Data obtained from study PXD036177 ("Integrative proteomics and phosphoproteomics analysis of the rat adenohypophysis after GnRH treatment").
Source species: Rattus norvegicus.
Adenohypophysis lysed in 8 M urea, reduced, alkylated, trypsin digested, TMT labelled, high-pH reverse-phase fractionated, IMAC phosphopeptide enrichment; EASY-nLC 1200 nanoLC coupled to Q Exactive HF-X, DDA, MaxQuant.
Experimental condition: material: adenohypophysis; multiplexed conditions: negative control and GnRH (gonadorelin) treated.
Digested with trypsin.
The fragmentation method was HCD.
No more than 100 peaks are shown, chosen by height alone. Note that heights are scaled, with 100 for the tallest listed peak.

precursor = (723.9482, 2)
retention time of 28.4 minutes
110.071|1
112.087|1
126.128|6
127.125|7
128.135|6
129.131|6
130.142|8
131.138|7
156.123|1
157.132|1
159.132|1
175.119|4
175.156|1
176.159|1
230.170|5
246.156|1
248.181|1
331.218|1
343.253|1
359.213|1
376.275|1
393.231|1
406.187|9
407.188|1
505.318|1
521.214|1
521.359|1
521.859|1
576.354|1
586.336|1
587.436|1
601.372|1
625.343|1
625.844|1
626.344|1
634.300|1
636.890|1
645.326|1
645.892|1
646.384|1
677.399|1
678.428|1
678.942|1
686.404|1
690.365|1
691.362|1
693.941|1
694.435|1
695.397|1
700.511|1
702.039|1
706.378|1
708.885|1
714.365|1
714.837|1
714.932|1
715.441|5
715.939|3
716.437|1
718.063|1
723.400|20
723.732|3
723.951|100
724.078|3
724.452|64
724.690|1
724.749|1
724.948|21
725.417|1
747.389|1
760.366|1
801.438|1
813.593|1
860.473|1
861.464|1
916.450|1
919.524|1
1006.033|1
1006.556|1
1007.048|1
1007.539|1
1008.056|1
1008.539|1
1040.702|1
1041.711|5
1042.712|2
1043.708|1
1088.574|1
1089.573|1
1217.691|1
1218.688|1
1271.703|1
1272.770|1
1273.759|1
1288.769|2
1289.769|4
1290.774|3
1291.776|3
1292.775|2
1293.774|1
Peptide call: [+229.1629]-K[+229.1629]LILDC[+57.0215]AR
Certainty: 99%
Calculated mass: 1445.8794 Da; Precursor mass error: +1.7 ppm; Matched intensity: 78%; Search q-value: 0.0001; Observed mass: 1445.882 Da; Order taken from the database: none
Peak assignments:
y1	175.12
y2	246.16
y3	406.19
y4	521.21
y5	634.30
y6	747.39
y7	860.47
b1	587.44
b2	700.51
b3	813.59
b5	1041.71
b5++	521.36
b6++	601.37
b7	1272.77
b7++	636.89
parent-H2O++	714.93
parent-NH3++	715.44
parent++	723.95
R-NH3 immonium	112.09
intact tag	230.17
reporter ion	126.13
reporter ion	127.13
reporter ion	128.14
reporter ion	129.13
reporter ion	130.14
reporter ion	131.14
y3 M+1	407.19
b5++ M+1	521.86
parent-NH3++ M+1	715.94
parent-NH3++ M+2	716.44
parent++ M+1	724.45
parent++ M+2	724.95
b5 M+1	1042.71
b5 M+2	1043.71